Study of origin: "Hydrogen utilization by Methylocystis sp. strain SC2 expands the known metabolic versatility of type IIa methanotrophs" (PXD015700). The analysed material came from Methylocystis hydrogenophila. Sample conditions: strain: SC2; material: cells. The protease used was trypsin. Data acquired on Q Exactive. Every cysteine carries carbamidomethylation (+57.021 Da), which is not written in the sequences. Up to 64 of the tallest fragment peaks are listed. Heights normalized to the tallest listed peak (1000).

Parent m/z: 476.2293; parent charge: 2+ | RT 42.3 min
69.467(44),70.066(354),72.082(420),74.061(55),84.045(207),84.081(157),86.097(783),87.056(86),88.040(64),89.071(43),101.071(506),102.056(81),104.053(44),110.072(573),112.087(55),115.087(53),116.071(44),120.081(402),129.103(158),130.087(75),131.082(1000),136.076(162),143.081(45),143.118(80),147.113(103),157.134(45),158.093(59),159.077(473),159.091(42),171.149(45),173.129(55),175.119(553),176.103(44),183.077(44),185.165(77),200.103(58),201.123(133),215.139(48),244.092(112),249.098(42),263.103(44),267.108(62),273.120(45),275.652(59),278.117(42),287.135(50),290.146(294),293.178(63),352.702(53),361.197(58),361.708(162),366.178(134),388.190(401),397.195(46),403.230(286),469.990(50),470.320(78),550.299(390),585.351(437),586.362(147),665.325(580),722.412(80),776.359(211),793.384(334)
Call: SAQDFLDR 99%
Chemical formula: C40H62N12O15 | Monoisotopic mass: 950.4458 Da | Cleavages seen: 6 of 7 | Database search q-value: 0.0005 | Protein: Patatin-like phospholipase family protein (F7D13_05840, A0ABX6EFP3) | Stretches of unproven order: S1-A2
Peaks accounted for: 84.045 [Imm-Q-NH3], 86.097 [Imm-L/I], 88.040 [Imm-D], 101.071 [Imm-Q], 112.087 [Imm-R-NH3], 120.081 [Imm-F], 131.082 [a2], 158.093 [y1-NH3], 159.077 [b2], 175.119 [y1], 200.103 [internal-AQ], 244.092 [internal-QD], 263.103 [internal-DF], 273.120 [y2-NH3], 275.652 [y4^2], 287.135 [b3], 290.146 [y2], 388.190 [y6-H2O^2], 397.195 [y6^2], 403.230 [y3], 550.299 [y4], 665.325 [y5], 776.359 [y6-NH3], 793.384 [y6]